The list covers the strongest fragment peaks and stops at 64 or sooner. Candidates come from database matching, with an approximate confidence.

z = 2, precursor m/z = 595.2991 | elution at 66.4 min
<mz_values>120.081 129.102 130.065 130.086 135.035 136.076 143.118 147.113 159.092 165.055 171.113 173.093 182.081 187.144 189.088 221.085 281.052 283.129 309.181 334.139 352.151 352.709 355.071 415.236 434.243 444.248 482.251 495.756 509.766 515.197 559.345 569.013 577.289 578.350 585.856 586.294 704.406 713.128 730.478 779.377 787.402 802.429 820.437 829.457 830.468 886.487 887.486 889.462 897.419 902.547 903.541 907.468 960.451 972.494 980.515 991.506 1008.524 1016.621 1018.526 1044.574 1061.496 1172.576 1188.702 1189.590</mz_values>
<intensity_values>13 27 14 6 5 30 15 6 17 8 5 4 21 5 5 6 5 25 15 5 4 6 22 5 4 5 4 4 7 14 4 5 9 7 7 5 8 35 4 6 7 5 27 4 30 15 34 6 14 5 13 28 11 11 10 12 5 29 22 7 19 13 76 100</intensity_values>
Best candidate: KTKEFWSTY [0.75]; else KTSRM[Oxidation]LSSTY [0.20]
More than one peptide fits the precursor and some of the fragments.
Neutral mass: 1188.584 Da
Fragment ions for the leading candidate:
immonium F	120.081
immonium Y	136.076
immonium W	159.092
y1	182.081
y2	283.129
y3-H2O	352.151
b8-H2O++	495.756
p-H2O++	586.294
b6-H2O	802.429
b6	820.437
b7-H2O	889.462
b7	907.468
y7	960.451
a8	980.515
b8	1008.524
y8	1061.496
p	1189.590

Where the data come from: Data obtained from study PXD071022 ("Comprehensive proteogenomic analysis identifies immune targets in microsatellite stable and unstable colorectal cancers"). Species: Homo sapiens. Experimental condition: material: primary tumor tissue (colon); clinical group: colorectal adenocarcinoma; extract: HLA class I peptides (W6/32 immunoprecipitation). Take into account that no protease digestion was applied to these peptides. Data were collected on Orbitrap Ascend.